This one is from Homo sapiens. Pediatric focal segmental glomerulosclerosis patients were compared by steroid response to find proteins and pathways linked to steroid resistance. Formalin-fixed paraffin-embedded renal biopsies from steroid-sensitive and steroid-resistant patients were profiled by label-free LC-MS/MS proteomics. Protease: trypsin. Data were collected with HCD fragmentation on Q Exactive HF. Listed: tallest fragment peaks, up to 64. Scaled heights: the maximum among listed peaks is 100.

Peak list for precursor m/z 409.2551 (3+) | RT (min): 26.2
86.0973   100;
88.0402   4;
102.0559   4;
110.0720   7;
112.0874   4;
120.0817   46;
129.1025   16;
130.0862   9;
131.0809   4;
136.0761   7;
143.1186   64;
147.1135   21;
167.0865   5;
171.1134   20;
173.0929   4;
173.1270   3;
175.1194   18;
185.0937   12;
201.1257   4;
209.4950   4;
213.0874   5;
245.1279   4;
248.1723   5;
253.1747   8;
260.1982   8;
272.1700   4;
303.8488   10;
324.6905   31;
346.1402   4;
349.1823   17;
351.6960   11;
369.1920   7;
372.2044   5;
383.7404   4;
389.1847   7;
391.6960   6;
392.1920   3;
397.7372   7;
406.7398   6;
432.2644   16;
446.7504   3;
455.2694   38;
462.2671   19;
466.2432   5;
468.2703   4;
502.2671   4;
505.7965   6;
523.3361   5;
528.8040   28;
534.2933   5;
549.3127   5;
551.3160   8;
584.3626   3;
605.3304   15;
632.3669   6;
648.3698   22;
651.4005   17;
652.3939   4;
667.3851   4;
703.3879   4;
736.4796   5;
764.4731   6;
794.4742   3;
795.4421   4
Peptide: (cam)-LRPVAGLLSSR (fair, 65%) / none of these (speculative, 35%)
Observed mass: 1224.743 Da
Identified fragments: imm. L/I 86.0973, imm. R-NH3 112.0874, a1 143.1186, b1 171.1134, y1 175.1194, y2-NH3 245.1279, y3 349.1823, y4 462.2671, b4 523.3361, y6 632.3669, b6 651.4005, a7 736.4796, b7 764.4731